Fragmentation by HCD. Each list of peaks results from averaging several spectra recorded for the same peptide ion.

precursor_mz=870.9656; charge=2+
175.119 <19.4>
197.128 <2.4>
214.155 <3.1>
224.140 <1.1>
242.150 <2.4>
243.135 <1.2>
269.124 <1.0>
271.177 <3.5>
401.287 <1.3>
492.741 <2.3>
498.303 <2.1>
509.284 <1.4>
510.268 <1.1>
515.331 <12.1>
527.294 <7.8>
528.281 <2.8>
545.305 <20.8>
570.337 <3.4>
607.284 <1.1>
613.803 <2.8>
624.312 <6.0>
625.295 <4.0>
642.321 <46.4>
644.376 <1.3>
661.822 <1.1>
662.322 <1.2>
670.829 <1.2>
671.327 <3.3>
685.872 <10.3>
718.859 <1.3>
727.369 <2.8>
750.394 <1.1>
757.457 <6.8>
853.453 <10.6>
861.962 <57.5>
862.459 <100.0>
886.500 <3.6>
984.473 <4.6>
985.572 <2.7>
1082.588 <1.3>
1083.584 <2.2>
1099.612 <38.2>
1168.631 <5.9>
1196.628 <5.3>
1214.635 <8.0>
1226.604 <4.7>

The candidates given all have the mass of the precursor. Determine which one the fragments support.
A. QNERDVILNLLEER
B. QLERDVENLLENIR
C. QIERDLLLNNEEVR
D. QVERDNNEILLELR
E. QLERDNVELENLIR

Candidate E. Matched b and y ion counts: 3 for A, 13 for B, 8 for C, 2 for D and 20 for E.

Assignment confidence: confident, 99%
What each peak is: [(862.459, "precursor-NH3(2+)"), (861.962, "precursor-H2O(2+)"), (642.321, "b5"), (1099.612, "y9"), (175.119, "y1"), (515.331, "y4"), (685.872, "y11(2+)"), (1214.635, "y10"), (527.294, "b4"), (757.457, "y6"), (624.312, "b5-H2O"), (1196.628, "y10-H2O"), (1226.604, "b10"), (984.473, "b8"), (625.295, "b5-NH3"), (886.500, "y7"), (271.177, "y2-NH3"), (214.155, "a2"), (727.369, "b12(2+)"), (613.803, "b10(2+)"), (985.572, "y8"), (242.150, "b2"), (492.741, "b8(2+)"), (498.303, "y4-NH3"), (509.284, "b4-H2O"), (401.287, "y3"), (644.376, "y5"), (718.859, "b12-NH3(2+)"), (1082.588, "y9-NH3"), (670.829, "b11(2+)"), (662.322, "b11-H2O(2+) isotope"), (243.135, "int(LE)"), (510.268, "b4-NH3"), (661.822, "b11-H2O(2+)"), (750.394, "y12(2+)"), (224.140, "b2-H2O")]